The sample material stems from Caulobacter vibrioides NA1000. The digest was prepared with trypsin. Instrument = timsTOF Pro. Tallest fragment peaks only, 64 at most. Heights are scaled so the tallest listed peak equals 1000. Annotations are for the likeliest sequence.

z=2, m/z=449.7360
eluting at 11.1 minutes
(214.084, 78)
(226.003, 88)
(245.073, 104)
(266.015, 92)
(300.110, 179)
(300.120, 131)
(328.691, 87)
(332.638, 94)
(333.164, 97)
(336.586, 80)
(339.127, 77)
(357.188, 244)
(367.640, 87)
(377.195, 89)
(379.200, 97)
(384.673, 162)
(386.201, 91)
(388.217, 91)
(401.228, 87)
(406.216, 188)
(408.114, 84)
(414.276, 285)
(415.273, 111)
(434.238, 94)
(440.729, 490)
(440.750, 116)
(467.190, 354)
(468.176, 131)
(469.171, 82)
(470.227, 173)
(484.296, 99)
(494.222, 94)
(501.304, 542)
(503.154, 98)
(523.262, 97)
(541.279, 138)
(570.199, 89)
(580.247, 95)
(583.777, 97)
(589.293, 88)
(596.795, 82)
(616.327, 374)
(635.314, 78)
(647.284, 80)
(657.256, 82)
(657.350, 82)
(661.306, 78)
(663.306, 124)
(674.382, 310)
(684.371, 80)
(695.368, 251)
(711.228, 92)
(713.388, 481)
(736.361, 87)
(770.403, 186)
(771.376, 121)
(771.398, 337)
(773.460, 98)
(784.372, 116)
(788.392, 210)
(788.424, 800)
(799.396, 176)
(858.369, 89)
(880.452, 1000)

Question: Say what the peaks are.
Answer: 414.276 (y4), 501.304 (y5 +S), 616.327 (y6 +D), 713.388 (y7 +P), 357.188 (y7(2+)), 770.403 (y8 +G), 695.368 (y7-H2O), 377.195 (y8-NH3(2+)), 467.190 (b5-H2O), 468.176 (b5-NH3), 663.306 (b7-H2O), 440.729 (precursor-H2O(2+)), 300.120 (PDS internal)

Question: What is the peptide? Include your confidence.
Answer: QGPDSPVAK
Confidence in the match: 99%
Competing matches: none

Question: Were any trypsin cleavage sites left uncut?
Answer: The peptide contains none.

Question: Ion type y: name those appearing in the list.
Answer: y4, y5, y6, y7 and y8.

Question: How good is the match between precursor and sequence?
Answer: With a calculated m/z of 449.7351, the error comes to +2.1 ppm.

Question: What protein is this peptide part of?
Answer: Uncharacterized protein (CCNA_00236, A0A0H3C339), residues 445 to 453.